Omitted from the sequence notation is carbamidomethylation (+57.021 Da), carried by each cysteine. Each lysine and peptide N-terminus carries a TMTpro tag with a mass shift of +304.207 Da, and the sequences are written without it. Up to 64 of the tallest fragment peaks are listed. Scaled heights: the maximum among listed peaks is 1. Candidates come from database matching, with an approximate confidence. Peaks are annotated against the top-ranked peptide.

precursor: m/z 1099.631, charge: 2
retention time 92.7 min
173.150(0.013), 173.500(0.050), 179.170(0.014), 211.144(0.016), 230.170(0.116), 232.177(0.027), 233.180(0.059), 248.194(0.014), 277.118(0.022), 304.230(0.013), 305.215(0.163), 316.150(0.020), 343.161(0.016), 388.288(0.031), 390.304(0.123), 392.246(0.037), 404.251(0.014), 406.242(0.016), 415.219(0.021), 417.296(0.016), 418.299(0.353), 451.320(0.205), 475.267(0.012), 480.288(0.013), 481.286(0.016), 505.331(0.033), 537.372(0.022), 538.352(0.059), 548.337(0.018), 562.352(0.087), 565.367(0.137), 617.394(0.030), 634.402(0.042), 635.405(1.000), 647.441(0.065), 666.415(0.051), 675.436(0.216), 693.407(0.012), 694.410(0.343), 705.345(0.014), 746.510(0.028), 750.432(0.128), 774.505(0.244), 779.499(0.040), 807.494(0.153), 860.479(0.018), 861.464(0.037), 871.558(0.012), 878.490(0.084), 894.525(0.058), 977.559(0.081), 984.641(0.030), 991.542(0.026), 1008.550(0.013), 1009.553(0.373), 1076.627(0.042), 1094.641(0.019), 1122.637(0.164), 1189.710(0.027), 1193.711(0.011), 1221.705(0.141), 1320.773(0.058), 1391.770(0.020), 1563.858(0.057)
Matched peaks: 277.12 = int. FE, 305.22 = cleaved tag, 316.15 = int. ISD, 343.16 = int. VQD, 390.30 = a1, 415.22 = int. SDIV, 418.30 = b1, 451.32 = y1, 537.37 = a2, 538.35 = y2, 565.37 = b2, 617.39 = y3-H2O, 635.41 = y3, 666.42 = a3, 694.41 = b3, 750.43 = y4, 779.50 = a4, 807.49 = b4, 860.48 = y5-H2O, 861.46 = y5-NH3, 878.49 = y5, 894.53 = b5, 977.56 = y6, 991.54 = b6-H2O, 1009.55 = b6, 1076.63 = y7, 1094.64 = a7, 1122.64 = b7, 1189.71 = y8, 1193.71 = a8, 1221.71 = b8, 1320.77 = b9, 1391.77 = y10, 1563.86 = b11
Likeliest peptide: LFEISDIVVQDPSK, 99%
Mods: only the fixed ones | Chemical formula: C88[13C]14H166N18[15N]4O30 | Calculated monoisotopic mass: 2197.2491 Da | Explained intensity: 76% | Cleavages seen: 13 of 13 | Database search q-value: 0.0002

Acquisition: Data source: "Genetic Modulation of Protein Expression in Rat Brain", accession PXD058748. The sample derives from Rattus norvegicus. The protease here was trypsin. Data were collected with HCD fragmentation on Orbitrap Fusion.